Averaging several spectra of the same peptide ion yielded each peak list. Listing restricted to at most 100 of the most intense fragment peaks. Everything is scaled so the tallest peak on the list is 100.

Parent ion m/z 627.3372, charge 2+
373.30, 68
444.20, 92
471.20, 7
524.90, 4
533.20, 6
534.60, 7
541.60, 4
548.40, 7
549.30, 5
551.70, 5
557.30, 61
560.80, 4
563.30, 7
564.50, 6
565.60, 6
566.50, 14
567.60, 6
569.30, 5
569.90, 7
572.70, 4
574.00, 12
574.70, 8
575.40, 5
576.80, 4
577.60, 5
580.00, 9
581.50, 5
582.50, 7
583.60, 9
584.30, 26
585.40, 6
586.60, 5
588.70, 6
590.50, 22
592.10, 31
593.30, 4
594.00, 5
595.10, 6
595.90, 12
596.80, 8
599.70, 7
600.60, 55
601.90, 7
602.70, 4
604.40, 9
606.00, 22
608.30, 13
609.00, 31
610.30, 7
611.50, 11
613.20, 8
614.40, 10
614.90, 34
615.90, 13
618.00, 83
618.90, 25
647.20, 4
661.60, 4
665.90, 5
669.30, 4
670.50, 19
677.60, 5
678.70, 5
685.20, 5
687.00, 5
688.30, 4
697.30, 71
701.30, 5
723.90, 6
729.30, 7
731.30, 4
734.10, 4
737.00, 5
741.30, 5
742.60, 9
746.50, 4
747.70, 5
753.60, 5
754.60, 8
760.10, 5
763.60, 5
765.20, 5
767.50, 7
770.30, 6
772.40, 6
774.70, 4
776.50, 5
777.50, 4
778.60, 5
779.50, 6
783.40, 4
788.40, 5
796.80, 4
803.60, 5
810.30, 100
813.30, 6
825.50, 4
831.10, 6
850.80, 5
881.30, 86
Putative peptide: Q[Gln->pyro-Glu]C[Carbamidomethyl]QALILAPTR, 80%
Assignments: 373.30 = y3; 444.20 = y4; 557.30 = y5; 670.50 = y6; 471.20 = b4; 584.30 = b5; 697.30 = b6; 810.30 = b7; 881.30 = b8; 618.00 = precursor-H2O++; 585.40 = b5 M+1

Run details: The sample was sourced from Schizosaccharomyces pombe. MS/MS fragmentation: CID. Fragments were measured at unit resolution, so match them within 0.5 m/z.